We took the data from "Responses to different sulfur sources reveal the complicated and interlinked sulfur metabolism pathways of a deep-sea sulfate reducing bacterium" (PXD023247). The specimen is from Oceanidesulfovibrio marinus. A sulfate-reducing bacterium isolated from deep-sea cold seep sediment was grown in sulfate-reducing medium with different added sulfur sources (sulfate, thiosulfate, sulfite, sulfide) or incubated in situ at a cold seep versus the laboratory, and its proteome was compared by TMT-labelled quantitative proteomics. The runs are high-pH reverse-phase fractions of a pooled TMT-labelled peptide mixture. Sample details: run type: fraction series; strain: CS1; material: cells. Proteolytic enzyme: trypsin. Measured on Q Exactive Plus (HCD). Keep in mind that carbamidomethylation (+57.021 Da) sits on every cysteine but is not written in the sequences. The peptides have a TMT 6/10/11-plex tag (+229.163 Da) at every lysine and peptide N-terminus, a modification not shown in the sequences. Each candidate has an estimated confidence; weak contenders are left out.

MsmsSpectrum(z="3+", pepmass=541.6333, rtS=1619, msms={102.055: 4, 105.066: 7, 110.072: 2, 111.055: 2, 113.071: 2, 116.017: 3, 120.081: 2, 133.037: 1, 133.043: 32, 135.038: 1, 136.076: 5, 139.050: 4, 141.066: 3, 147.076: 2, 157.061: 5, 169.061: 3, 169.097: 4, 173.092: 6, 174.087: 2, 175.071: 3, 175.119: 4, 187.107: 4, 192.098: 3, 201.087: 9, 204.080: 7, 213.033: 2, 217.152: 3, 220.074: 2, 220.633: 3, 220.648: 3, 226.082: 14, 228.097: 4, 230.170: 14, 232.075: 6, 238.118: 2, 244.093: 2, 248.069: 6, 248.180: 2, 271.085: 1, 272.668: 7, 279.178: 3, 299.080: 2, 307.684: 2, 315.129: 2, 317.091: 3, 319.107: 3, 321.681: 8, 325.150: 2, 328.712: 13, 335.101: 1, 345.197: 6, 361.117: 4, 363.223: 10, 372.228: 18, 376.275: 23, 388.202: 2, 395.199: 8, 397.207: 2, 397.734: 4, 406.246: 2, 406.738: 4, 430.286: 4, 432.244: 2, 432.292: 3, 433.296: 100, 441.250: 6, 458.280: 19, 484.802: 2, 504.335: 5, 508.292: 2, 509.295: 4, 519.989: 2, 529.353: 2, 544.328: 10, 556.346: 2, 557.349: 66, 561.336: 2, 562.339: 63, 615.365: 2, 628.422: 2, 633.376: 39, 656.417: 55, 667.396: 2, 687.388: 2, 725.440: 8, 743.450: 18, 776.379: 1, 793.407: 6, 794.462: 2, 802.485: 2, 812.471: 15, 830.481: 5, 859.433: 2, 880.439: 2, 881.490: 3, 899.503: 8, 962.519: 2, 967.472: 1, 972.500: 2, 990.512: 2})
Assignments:
ion	m/z
y1 +K	376.28
y2 +G	433.30
y2++	217.15
y3 +E	562.34
y4 +A	633.38
y5 +C	793.41
y5++	397.21
y6 +S	880.44
y7 +S	967.47
b1 +D	345.20
b2 +I	458.28
b3 +V	557.35
b4 +V	656.42
b5 +S	743.45
b6 +S	830.48
b7 +C	990.51
y3-H2O	544.33
y3-H2O++	272.67
y4-H2O	615.37
y5-NH3	776.38
y5-H2O++	388.20
b5-H2O	725.44
b6-H2O	812.47
b7-H2O	972.50
a2	430.29
a3	529.35
a4	628.42
a6	802.49
a7	962.52
internal-SS-CO	147.08
internal-SS-H2O	157.06
internal-VS-H2O	169.10
internal-AE-CO	173.09
internal-SS	175.07
internal-VS	187.11
internal-AE	201.09
internal-CA-CO	204.08
internal-SC-CO	220.07
internal-CA	232.08
internal-SC	248.07
internal-SSC-H2O	317.09
internal-SCA	319.11
internal-SSC	335.10
internal-CAE	361.12
imm E	102.06
imm C(cam)	133.04
cleaved tag	230.17
Peptide: DIVVSSCAEGK
Confidence: very strong, 99%
PTMs: only the fixed ones
Chemical formula: C63[13C]8H121N15[15N]2O23S
Calculated monoisotopic mass: 1621.8751 Da
Precursor error: +1.8 ppm
Share of listed intensity explained: 74%
Protein match: Transcriptional regulator MraZ (mraZ, A0A6P1ZMY5)
Protein positions: 25-35
Precursor neutral mass: 1621.878 Da
Order not shown by the fragments: none